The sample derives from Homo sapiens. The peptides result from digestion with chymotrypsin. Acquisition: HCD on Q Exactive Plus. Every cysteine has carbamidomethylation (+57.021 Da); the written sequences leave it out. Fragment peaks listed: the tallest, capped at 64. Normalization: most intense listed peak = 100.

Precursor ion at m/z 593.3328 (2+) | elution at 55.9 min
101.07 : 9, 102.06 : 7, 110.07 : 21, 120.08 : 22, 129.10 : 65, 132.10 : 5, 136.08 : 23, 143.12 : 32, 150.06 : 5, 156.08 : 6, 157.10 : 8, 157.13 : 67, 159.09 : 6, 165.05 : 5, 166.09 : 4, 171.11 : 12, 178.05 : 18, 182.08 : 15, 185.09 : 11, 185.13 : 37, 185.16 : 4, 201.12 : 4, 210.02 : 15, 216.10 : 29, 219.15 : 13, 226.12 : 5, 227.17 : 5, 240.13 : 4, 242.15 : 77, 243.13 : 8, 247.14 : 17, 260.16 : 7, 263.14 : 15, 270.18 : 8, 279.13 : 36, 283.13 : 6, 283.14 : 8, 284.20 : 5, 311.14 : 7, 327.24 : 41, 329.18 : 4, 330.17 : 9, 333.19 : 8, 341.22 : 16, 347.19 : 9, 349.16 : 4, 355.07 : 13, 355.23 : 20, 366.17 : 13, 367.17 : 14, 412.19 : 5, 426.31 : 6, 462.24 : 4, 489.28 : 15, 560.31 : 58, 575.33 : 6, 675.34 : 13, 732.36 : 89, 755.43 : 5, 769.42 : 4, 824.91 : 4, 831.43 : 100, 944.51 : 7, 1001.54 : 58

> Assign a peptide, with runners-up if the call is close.
AIGIVGDAGVRGT (confidence 0.99)

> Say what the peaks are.
333.19 y(3), 489.28 y(5), 560.31 y(6), 675.34 y(7), 732.36 y(8), 831.43 y(9), 944.51 y(10), 1001.54 y(11), 185.13 b(2), 242.15 b(3), 355.23 b(4), 102.06 y(1)-H2O, 157.13 a(2), 327.24 a(4), 129.10 internal VG-CO, 143.12 internal IG-CO, 157.10 internal VG, 171.11 internal IG, 270.18 internal GIV, 284.20 internal IGI

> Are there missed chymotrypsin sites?
Count: 0.

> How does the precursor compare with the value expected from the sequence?
Calc. m/z 593.3329, error -0.2 ppm.